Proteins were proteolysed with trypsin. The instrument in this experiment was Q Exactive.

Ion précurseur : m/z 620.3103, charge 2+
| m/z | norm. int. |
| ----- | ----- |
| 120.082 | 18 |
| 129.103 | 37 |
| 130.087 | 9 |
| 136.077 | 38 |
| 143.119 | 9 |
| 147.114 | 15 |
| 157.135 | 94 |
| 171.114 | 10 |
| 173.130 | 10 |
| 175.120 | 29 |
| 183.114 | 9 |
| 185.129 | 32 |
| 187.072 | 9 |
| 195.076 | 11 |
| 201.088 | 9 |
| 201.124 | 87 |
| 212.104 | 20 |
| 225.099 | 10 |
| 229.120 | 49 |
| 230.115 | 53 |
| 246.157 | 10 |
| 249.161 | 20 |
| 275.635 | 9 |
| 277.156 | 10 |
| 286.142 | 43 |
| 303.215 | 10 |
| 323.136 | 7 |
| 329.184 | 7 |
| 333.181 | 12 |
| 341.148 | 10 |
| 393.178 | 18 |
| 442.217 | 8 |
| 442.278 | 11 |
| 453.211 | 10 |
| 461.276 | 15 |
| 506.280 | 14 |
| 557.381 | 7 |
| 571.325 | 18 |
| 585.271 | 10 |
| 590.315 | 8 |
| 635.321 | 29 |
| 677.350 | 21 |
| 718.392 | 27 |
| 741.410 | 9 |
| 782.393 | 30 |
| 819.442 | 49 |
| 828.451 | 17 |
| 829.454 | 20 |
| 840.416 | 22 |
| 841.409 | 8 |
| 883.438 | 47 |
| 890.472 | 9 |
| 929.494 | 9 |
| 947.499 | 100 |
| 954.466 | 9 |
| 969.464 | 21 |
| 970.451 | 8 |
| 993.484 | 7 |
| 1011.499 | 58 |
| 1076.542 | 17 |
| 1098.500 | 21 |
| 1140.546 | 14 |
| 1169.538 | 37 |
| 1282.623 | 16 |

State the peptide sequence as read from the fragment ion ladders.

Neutral precursor mass: 1238.606 Da, from m/z 620.3103 at charge 2+.

Reading from the C-terminal end, the y series starts at water plus a proton (19.018):
y1 175.120: +156.102 = R
y2 246.157: +71.037 = A
y4 506.280: +260.123 = perhaps L/I + M(+15.99), or P + Y (order unknown)
y5 635.321: +129.041 = E
y6 782.393: +147.072 = F
y7 883.438: +101.045 = T
y8 954.466: +71.028 = A
y9 1011.499: +57.033 = G
y10 1140.546: +129.047 = E
What remains between the final y ion and the whole peptide (MH+)? 99.07 = V

Starting from a proton (1.007), the b series reads from the N-terminus:
b2 229.120: +228.113 = perhaps D + L/I, or E + V, or M + P (order unknown)
b3 286.142: +57.022 = G

That gives VEGATFE[260.123 Da]AR; these steps do not settle the rest.

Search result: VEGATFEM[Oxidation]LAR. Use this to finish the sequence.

260.123 Da is M[Oxidation]L, whose residues add up to 260.119.
Calculated mass 1238.597 Da; observed 1238.606 Da.

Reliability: secure, 99%
Fragment matches: 175.120 -> y_1 | 246.157 -> y_2 | 506.280 -> y_4 | 635.321 -> y_5 | 782.393 -> y_6 | 883.438 -> y_7 | 442.217 -> y_7 2+ | 954.466 -> y_8 | 1011.499 -> y_9 | 1140.546 -> y_10 | 229.120 -> b_2 | 286.142 -> b_3 | 442.278 -> y_4-CH4SO | 571.325 -> y_5-CH4SO | 718.392 -> y_6-CH4SO | 819.442 -> y_7-CH4SO | 947.499 -> y_9-CH4SO | 993.484 -> y_9-H2O | 1076.542 -> y_10-CH4SO | 201.124 -> a_2 | 212.104 -> int. GAT-H2O | 230.115 -> int. GAT | 120.082 -> immonium F